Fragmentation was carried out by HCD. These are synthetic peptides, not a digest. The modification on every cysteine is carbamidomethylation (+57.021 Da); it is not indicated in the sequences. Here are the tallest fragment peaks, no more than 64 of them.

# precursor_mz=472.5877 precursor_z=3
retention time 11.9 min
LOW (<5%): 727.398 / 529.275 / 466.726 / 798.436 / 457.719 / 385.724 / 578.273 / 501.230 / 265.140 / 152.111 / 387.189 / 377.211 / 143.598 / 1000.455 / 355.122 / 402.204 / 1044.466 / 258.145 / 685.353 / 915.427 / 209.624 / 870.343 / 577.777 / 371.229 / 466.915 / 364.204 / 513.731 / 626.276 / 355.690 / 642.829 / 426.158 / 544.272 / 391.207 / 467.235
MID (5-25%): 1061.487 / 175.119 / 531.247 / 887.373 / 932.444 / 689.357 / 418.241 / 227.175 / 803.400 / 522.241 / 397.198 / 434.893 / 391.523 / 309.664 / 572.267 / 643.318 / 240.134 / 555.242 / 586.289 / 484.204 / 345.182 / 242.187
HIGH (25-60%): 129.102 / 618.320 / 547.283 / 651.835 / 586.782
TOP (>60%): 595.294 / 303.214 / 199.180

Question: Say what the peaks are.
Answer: 175.12 = y1 | 303.21 = y2 | 152.11 = y2(2+) | 418.24 = y3 | 209.62 = y3(2+) | 547.28 = y4 | 618.32 = y5 | 309.66 = y5(2+) | 689.36 = y6 | 345.18 = y6(2+) | 803.40 = y7 | 402.20 = y7(2+) | 932.44 = y8 | 466.73 = y8(2+) | 1061.49 = y9 | 531.25 = y9(2+) | 595.29 = y10(2+) | 397.20 = y10(3+) | 651.84 = y11(2+) | 434.89 = y11(3+) | 227.18 = b2 | 727.40 = b6 | 364.20 = b6(2+) | 798.44 = b7 | 143.60 = y2-NH3(2+) | 529.28 = y4-H2O | 265.14 = y4-H2O(2+) | 457.72 = y8-H2O(2+) | 1044.47 = y9-NH3 | 522.24 = y9-H2O(2+) | 586.29 = y10-H2O(2+) | 586.78 = y10-NH3(2+) | 642.83 = y11-H2O(2+) | 643.32 = y11-NH3(2+) | 355.69 = b6-NH3(2+) | 391.21 = b7-NH3(2+) | 199.18 = a2 | 466.92 = prec-NH3(3+) | 240.13 = KE-H2O internal | 242.19 = IK internal | 258.15 = KE internal | 371.23 = IKE internal | 387.19 = KEE internal | 501.23 = KEEN internal

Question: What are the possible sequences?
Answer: IIKEENAAEDKR (99%)